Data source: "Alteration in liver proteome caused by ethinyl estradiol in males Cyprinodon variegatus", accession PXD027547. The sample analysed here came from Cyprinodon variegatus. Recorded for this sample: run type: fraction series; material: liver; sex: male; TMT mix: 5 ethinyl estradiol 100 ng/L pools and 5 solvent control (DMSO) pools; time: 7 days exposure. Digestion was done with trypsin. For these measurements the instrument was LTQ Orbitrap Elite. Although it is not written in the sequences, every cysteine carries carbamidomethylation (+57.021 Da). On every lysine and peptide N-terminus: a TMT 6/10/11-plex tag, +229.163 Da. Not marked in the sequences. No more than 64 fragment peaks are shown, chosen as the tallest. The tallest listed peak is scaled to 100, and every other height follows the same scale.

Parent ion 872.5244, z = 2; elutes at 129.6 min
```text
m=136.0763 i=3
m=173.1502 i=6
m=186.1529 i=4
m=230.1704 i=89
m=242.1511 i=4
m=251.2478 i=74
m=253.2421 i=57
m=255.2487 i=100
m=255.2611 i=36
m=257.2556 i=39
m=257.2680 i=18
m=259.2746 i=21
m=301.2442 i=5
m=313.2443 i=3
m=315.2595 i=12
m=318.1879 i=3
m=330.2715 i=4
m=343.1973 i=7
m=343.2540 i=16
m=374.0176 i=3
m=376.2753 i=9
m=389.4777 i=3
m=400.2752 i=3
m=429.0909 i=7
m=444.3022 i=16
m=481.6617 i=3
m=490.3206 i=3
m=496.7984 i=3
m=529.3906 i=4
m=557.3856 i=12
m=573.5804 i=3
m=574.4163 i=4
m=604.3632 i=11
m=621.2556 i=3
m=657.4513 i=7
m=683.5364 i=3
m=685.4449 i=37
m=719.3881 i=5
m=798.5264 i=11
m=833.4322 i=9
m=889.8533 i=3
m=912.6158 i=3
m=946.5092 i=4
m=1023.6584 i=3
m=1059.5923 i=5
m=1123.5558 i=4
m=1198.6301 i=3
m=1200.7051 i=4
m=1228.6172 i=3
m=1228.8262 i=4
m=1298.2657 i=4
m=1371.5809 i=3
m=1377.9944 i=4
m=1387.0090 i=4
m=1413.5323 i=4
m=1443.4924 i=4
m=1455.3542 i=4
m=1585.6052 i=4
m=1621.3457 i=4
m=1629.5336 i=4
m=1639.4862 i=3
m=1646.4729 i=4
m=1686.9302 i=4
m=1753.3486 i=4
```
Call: LTLQLINDNNK (0.99)
Elemental formula: C71[13C]8H136N18[15N]2O23
Error: +2.6 ppm
Share of listed intensity explained: 34%
Backbone bonds with an ion: 10 of 10
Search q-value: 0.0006
Measured neutral mass: 1743.034 Da
Annotation:
```text
m=136.0763 i=3 ?
m=173.1502 i=6 ?
m=186.1529 i=4 ?
m=230.1704 i=89 intact tag
m=242.1511 i=4 ?
m=251.2478 i=74 ?
m=253.2421 i=57 ?
m=255.2487 i=100 ?
m=255.2611 i=36 ?
m=257.2556 i=39 ?
m=257.2680 i=18 ?
m=259.2746 i=21 ?
m=301.2442 i=5 ?
m=313.2443 i=3 ?
m=315.2595 i=12 a1
m=318.1879 i=3 ?
m=330.2715 i=4 ?
m=343.1973 i=7 int. TLQ
m=343.2540 i=16 b1
m=374.0176 i=3 ?
m=376.2753 i=9 y1
m=389.4777 i=3 ?
m=400.2752 i=3 ?
m=429.0909 i=7 ?
m=444.3022 i=16 b2
m=481.6617 i=3 ?
m=490.3206 i=3 y2
m=496.7984 i=3 ?
m=529.3906 i=4 a3
m=557.3856 i=12 b3
m=573.5804 i=3 ?
m=574.4163 i=4 ?
m=604.3632 i=11 y3
m=621.2556 i=3 ?
m=657.4513 i=7 a4
m=683.5364 i=3 ?
m=685.4449 i=37 b4
m=719.3881 i=5 y4
m=798.5264 i=11 b5
m=833.4322 i=9 y5
m=889.8533 i=3 ?
m=912.6158 i=3 ?
m=946.5092 i=4 y6
m=1023.6584 i=3 ?
m=1059.5923 i=5 y7
m=1123.5558 i=4 ?
m=1198.6301 i=3 ?
m=1200.7051 i=4 ?
m=1228.6172 i=3 ?
m=1228.8262 i=4 ?
m=1298.2657 i=4 ?
m=1371.5809 i=3 ?
m=1377.9944 i=4 ?
m=1387.0090 i=4 ?
m=1413.5323 i=4 ?
m=1443.4924 i=4 ?
m=1455.3542 i=4 ?
m=1585.6052 i=4 ?
m=1621.3457 i=4 ?
m=1629.5336 i=4 ?
m=1639.4862 i=3 ?
m=1646.4729 i=4 ?
m=1686.9302 i=4 ?
m=1753.3486 i=4 ?
```